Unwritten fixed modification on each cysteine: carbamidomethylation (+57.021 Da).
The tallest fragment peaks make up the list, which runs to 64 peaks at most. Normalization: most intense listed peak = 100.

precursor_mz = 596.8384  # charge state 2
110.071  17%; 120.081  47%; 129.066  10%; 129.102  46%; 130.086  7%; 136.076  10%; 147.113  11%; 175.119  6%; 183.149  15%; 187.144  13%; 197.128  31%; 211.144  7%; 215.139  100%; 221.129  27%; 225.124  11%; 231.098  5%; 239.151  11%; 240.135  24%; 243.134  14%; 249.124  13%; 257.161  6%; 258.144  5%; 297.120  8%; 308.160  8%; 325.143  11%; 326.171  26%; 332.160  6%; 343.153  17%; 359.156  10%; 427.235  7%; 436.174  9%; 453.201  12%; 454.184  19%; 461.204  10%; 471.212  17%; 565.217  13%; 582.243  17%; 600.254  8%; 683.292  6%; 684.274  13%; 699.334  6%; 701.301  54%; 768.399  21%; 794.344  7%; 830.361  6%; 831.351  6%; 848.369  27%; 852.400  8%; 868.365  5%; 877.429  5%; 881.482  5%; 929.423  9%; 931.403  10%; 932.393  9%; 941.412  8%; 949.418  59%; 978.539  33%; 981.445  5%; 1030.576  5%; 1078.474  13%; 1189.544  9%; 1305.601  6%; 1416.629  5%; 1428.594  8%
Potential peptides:
- TLPIALDHGAGK (confidence 0.90)
PTMs: none
Calculated mass: 1191.6612 Da
Error: +0.9 ppm
Explained intensity: 30%
Bonds covered: 4 of 11
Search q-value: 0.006
Order not fixed by the main ion series: T1-L2, A5-G11
Peaks accounted for: y1 at 147.113 | y8 at 768.399 | y9 at 881.482 | y10 at 978.539 | b2 at 215.139 | y1-18 at 129.102 | y1-17 at 130.086 | y3-18 at 257.161 | y3-17 at 258.144 | b2-18 at 197.128 | a2 at 187.144 | imm H at 110.071

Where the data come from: The digesting enzyme was trypsin. Analysis was carried out on Orbitrap Exploris 480.